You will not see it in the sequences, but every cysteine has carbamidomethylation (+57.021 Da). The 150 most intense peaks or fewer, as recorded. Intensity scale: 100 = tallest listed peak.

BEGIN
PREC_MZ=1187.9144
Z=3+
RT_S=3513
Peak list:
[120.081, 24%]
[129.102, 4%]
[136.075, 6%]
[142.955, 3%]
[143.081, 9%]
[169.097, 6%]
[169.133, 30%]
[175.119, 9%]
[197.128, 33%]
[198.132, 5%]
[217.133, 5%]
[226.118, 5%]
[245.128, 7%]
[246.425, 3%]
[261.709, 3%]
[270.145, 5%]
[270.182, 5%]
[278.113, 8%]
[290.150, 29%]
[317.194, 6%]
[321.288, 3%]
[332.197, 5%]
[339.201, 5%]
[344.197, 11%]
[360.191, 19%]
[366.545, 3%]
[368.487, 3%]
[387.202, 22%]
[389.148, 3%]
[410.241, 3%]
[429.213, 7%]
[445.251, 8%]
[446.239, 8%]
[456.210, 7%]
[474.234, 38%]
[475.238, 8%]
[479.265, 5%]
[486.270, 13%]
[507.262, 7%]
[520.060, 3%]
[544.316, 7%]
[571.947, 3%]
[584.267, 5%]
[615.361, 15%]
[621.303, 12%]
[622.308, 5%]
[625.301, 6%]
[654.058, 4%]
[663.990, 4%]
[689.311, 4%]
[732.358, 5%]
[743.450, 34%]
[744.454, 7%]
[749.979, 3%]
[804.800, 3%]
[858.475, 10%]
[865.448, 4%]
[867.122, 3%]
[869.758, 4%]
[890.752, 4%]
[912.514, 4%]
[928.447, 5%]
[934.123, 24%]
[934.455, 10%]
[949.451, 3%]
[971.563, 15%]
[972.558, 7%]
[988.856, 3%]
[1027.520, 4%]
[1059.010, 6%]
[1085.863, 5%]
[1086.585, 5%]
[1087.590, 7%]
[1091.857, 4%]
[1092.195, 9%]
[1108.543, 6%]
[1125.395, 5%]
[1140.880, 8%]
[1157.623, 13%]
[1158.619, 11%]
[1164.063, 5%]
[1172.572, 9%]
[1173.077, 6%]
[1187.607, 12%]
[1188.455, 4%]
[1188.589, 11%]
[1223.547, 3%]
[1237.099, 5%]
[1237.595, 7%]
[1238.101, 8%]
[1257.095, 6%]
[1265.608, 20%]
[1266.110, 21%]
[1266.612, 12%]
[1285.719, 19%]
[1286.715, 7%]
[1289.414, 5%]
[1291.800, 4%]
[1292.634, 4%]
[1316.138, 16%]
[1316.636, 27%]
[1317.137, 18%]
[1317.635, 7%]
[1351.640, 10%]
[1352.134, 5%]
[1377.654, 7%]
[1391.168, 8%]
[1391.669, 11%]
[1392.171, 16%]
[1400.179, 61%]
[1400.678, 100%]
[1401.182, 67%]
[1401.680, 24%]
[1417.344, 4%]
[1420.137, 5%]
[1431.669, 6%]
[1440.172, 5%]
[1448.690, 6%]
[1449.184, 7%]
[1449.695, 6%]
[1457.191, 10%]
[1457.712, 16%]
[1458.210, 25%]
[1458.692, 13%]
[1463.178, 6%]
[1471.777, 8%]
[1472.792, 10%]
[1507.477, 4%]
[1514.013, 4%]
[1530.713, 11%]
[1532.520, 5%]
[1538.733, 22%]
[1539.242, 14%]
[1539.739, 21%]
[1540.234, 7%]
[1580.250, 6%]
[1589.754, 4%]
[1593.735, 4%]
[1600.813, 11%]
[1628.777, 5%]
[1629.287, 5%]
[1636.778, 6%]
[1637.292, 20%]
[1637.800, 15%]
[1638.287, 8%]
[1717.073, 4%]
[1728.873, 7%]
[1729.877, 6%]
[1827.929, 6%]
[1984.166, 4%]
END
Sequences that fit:
1) (carb)-VFPVYNPATGEQVCEVQEADKADIDKAVQAAR: 0.99
Monoisotopic mass: 3560.7206 Da | Precursor error: +0.2 ppm | Share of listed intensity explained: 74% | Measured neutral mass: 3560.721 Da
Fragment ions: [(1400.678, "y26²⁺ isotope"), (1401.182, "y26²⁺ 2nd isotope"), (1400.179, "y26²⁺"), (474.234, "internal-PVYN"), (743.450, "y7"), (197.128, "internal-PV"), (169.133, "internal-PV-CO"), (290.150, "b2"), (1316.636, "y24²⁺ isotope"), (1401.680, "y26²⁺ 3rd isotope"), (120.081, "imm F"), (1538.733, "y28²⁺"), (387.202, "b3"), (1266.110, "y23²⁺ isotope"), (1539.739, "y28²⁺ 2nd isotope"), (1637.292, "y30²⁺ isotope"), (1265.608, "y23²⁺"), (360.191, "internal-PVY"), (1285.719, "y12"), (1317.137, "y24²⁺ 2nd isotope"), (1392.171, "y26-H2O²⁺ 2nd isotope"), (1316.138, "y24²⁺"), (971.563, "y9"), (1637.800, "y30²⁺ 2nd isotope"), (615.361, "y6"), (1539.242, "y28²⁺ isotope"), (486.270, "b4"), (1157.623, "y11"), (1266.612, "y23²⁺ 2nd isotope"), (1600.813, "y15"), (1158.619, "y11 isotope"), (344.197, "internal-FPV"), (1391.669, "y26-H2O²⁺ isotope"), (1351.640, "y25²⁺"), (1472.792, "y14 isotope"), (858.475, "y8"), (1457.191, "y27²⁺"), (143.081, "b1"), (175.119, "y1"), (1172.572, "y21²⁺"), (475.238, "internal-PVYN isotope"), (445.251, "y4"), (1471.777, "y14"), (1391.168, "y26-H2O²⁺"), (1238.101, "y22²⁺ 2nd isotope"), (278.113, "internal-YN"), (1317.635, "y24²⁺ 3rd isotope"), (1286.715, "y12 isotope"), (1728.873, "y16"), (544.316, "y5"), (972.558, "y9 isotope"), (1540.234, "y28²⁺ 3rd isotope"), (1449.184, "y27-NH3²⁺ isotope"), (456.210, "internal-PATGE"), (507.262, "internal-FPVY"), (245.128, "internal-FP"), (744.454, "y7 isotope"), (1087.590, "y10 isotope"), (1237.595, "y22²⁺ isotope"), (1827.929, "y17"), (1173.077, "y21²⁺ isotope"), (1448.690, "y27-NH3²⁺"), (1257.095, "y23-NH3²⁺"), (1636.778, "y30²⁺"), (1729.877, "y16 isotope"), (1059.010, "y19²⁺"), (136.075, "imm Y"), (1449.695, "y27-NH3²⁺ 2nd isotope"), (169.097, "internal-PA"), (1108.543, "y20²⁺"), (317.194, "y3"), (270.145, "internal-PAT"), (1352.134, "y25²⁺ isotope"), (217.133, "internal-FP-CO"), (584.267, "internal-PATGEQ"), (1237.099, "y22²⁺"), (1086.585, "y10"), (1164.063, "y21-NH3²⁺"), (198.132, "internal-PV isotope"), (389.148, "internal-VCE")]

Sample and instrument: Sampled organism(s): Homo sapiens. Sample details: clinical group: histologically normal; time: fetal; material: testis; extract: basic reversed-phase peptide fractionation; method: basic reversed-phase fractionation, LTQ Orbitrap Elite; fraction: 05. Proteolysis: trypsin. The fragmentation method was HCD.